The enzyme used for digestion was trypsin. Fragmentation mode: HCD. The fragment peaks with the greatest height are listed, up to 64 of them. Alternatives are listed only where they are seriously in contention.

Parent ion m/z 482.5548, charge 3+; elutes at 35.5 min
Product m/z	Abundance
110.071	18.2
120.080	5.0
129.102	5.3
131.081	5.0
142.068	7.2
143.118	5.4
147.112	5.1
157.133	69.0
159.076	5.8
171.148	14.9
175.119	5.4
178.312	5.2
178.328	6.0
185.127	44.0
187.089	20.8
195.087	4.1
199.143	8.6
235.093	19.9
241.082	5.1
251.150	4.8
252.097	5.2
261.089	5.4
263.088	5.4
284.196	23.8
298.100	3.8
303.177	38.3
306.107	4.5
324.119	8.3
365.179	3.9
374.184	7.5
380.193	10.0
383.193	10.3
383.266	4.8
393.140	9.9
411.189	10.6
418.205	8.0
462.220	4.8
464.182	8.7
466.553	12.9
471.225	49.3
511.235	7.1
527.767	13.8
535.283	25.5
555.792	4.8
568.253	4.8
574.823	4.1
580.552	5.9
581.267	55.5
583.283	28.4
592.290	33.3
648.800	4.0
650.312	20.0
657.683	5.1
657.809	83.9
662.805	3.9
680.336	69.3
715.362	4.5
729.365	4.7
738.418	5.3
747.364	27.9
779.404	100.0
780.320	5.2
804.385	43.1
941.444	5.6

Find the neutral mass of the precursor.
With 1.00728 as the proton mass, (m/z − 1.00728) × 3 = 1444.643 Da.

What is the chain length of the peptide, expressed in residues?
Its length is 13 residues.

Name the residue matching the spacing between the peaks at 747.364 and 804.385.
For a gap of 57.021, the match is glycine (G), with residue mass 57.021.

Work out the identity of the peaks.
y(1) 175.119; y(5) 535.283; y(6) 650.312; y(7) 747.364; y(7)++ 374.184; y(8) 804.385; y(9) 941.444; y(9)++ 471.225; y(10)++ 527.767; y(11)++ 592.290; y(12)++ 657.809; b(2) 263.088; y(7)-H2O++ 365.179; y(9)-H2O++ 462.220; y(11)-H2O++ 583.283; y(12)-H2O++ 648.800; a(2) 235.093; internal ELH 380.193; internal MELH 511.235; immonium H 110.071

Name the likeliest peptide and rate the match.
MMELHGPN(+0.98)GTTTR
Assignment confidence: 99%

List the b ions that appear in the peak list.
b2.

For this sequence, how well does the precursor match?
We calculate m/z 482.5552, so the error is -0.9 ppm.

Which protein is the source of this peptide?
Proteophosphoglycan ppg4 (FGENESH: predicted gene_13.142, A0A0K3CT94, Rhodotorula toruloides), residues 1010 to 1022.

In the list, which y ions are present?
y1, y5, y6, y7, y8, y9, y10, y11 and y12.